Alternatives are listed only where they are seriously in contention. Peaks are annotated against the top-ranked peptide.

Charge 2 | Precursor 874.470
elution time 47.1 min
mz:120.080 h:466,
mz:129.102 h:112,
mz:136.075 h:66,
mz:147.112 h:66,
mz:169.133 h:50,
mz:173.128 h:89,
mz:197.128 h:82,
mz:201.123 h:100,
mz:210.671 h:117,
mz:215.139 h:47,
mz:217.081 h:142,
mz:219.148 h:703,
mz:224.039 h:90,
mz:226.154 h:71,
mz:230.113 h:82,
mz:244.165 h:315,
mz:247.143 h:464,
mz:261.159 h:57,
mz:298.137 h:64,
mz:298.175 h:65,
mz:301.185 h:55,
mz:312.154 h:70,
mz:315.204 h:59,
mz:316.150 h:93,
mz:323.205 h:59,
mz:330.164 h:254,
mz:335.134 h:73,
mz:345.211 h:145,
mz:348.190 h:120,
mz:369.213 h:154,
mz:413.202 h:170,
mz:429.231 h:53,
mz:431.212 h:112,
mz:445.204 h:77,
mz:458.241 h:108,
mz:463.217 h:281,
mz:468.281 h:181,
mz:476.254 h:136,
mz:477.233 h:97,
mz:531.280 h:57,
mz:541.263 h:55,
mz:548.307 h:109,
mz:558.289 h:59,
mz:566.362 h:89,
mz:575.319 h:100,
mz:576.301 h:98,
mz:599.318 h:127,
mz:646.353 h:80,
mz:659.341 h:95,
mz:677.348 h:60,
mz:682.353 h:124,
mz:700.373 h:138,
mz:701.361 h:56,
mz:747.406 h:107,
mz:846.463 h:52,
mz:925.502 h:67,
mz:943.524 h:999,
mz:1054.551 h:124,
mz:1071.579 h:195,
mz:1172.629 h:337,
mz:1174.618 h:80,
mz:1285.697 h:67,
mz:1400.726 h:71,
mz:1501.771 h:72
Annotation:
120.08  imm. F
129.10  y1-H2O+
147.11  y1+
169.13  int(PV-CO)
173.13  int(VT-CO)
197.13  int(PV)
201.12  int(VT)
215.14  int(LT)
217.08  int(TD)
219.15  a2+
226.15  y2-H2O+
230.11  int(TQ)
244.17  y2+
247.14  b2+
298.14  int(VTD-H2O)
298.18  int(PVT)
312.15  int(TDL-H2O)
316.15  int(VTD)
330.16  int(TDL)
345.21  y3+
348.19  b3+
369.21  int(PVTA)
429.23  int(VTDL)
431.21  int(TDLT)
445.20  b4-H2O+
458.24  y4-H2O+
463.22  b4+
468.28  int(PVTAV)
476.25  y4+
548.31  a5+
558.29  b5-H2O+
575.32  y5+
576.30  b5+
599.32  int(PVTAVM)
646.35  y6+
659.34  b6-H2O+
677.35  b6+
747.41  y7+
846.46  y8+
925.50  y9-H2O+
943.52  y9+
1054.55  y10-NH3+
1071.58  y10+
1172.63  y11+
1285.70  y12+
1400.73  y13+
1501.77  y14+
Candidates, best first:
  FVTDLTQPVTAVMTPK (0.99)
Elemental formula: C79H130N18O24S
Monoisotopic mass: 1746.9226 Da
Explained intensity: 84%
Bonds covered: 14 of 15
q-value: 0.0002
Measured neutral mass: 1746.925 Da
Order not shown by the fragments: F1-V2

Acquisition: Digestion protease: trypsin. The mass spectrometer was Q Exactive HF.